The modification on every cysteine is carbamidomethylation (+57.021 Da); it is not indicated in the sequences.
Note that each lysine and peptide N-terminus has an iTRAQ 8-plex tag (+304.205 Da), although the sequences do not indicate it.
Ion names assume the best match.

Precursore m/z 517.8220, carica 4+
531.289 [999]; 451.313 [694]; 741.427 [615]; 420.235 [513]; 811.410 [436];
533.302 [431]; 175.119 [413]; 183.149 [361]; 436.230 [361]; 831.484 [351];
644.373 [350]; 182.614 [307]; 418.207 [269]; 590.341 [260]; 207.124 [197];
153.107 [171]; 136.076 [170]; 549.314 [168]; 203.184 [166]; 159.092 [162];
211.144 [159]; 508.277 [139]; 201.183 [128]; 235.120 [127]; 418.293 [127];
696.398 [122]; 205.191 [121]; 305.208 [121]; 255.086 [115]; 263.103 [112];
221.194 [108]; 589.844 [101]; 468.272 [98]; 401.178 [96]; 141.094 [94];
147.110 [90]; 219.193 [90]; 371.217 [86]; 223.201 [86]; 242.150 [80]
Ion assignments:
- b1, 418.293
- y1, 451.313
- b7++, 533.302
- b8++, 589.844
- b3, 590.341
- b10++, 696.398
- b5, 831.484
Best hit: IGDLQPHIVNLLK, very strong, 99%
Elemental formula: C81[13C]14H162N24[15N]2O24
Precursor mass error: -3.7 ppm
Share of listed intensity explained: 22%
Bonds covered: 7 of 12
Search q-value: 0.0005
Neutral mass: 2067.259 Da
Stretches of unproven order: G2-D3, L4-Q5, P6-H7, V9-N10

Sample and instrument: Organism of origin: Sus scrofa domesticus. The proteins were cleaved with trypsin. Instrument: Orbitrap Fusion (fragmentation by HCD).